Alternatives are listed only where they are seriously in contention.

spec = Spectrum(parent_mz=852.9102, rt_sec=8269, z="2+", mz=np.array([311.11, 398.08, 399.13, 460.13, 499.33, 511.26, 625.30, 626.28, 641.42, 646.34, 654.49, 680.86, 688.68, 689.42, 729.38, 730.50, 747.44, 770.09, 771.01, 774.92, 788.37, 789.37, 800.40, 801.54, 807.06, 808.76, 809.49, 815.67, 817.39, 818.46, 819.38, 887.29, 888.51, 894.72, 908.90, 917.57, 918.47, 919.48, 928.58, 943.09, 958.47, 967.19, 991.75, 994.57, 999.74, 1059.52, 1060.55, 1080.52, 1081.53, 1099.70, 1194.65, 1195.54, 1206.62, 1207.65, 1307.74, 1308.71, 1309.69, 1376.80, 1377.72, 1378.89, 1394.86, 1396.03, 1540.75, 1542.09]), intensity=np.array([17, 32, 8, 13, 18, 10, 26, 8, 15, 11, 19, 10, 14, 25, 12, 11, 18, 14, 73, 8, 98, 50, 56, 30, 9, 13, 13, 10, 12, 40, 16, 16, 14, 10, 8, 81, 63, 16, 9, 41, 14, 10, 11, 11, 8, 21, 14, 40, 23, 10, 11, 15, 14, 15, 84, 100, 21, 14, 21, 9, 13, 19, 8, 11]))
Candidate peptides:
1. (+26.02)-DFPLFTAVYNISYE (80%)
Observed mass: 1703.806 Da
What each peak is: 311.11 = y2+; 398.08 = y3+; 399.13 = y3+ iso1; 499.33 = b4+; 511.26 = y4+; 625.30 = y5+; 626.28 = y5+ iso1; 646.34 = b5+; 729.38 = b6-H2O+; 747.44 = b6+; 788.37 = y6+; 789.37 = y6+ iso1; 800.40 = b7-H2O+; 801.54 = b7-H2O+ iso1; 818.46 = b7+; 819.38 = b7+ iso1; 887.29 = y7+; 917.57 = b8+; 958.47 = y8+; 1059.52 = y9+; 1060.55 = y9+ iso1; 1080.52 = b9+; 1081.53 = b9+ iso1; 1194.65 = b10+; 1206.62 = y10+; 1307.74 = b11+; 1376.80 = b12-H2O+; 1377.72 = b12-NH3+; 1378.89 = b12-NH3+ iso1; 1394.86 = b12+; 1540.75 = b13-NH3+

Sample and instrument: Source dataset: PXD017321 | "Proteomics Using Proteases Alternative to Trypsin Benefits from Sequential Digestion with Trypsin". This sample is of Schizosaccharomyces pombe OY26 origin. The instrument in this experiment was LTQ Orbitrap Elite; ions were fragmented by CID. Low-resolution MS/MS; allow 0.5 m/z on fragment masses.